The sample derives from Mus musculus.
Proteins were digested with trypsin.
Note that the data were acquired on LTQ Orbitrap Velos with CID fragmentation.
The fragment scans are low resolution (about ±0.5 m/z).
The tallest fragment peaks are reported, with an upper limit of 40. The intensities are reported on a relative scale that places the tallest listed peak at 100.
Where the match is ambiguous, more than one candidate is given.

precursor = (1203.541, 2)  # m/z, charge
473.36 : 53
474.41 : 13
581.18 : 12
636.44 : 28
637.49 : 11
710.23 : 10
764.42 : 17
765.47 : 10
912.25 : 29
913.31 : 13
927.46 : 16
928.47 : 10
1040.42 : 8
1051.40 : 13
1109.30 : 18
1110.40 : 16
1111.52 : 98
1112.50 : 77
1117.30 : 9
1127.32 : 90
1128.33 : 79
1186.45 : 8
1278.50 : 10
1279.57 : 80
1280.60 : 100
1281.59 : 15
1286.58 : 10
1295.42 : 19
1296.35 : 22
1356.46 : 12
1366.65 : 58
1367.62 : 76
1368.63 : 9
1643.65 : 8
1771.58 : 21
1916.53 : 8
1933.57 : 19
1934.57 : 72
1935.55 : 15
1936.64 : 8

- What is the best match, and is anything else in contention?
  [Acetyl]-MDEYEDSQSPAPSYQYPK[TMT6plex] 99%

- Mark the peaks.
  473.36 -> y2+ +PK[TMT6plex], 636.44 -> y3+ +Y, 764.42 -> y4+ +Q, 927.46 -> y5+ +Y, 1111.52 -> y7+ +PS, 1279.57 -> y9+ +PA, 1366.65 -> y10+ +S, 1117.30 -> y17++, 581.18 -> b4+, 710.23 -> b5+ +E, 912.25 -> b7+ +DS, 1040.42 -> b8+ +Q, 1127.32 -> b9+ +S, 1295.42 -> b11+ +PA, 1933.57 -> b16+, 1109.30 -> b9-H2O+, 474.41 -> y2+ isotope, 637.49 -> y3+ isotope, 765.47 -> y4+ isotope, 913.31 -> b7+ isotope, 928.47 -> y5+ isotope, 1112.50 -> y7+ isotope, 1128.33 -> b9+ isotope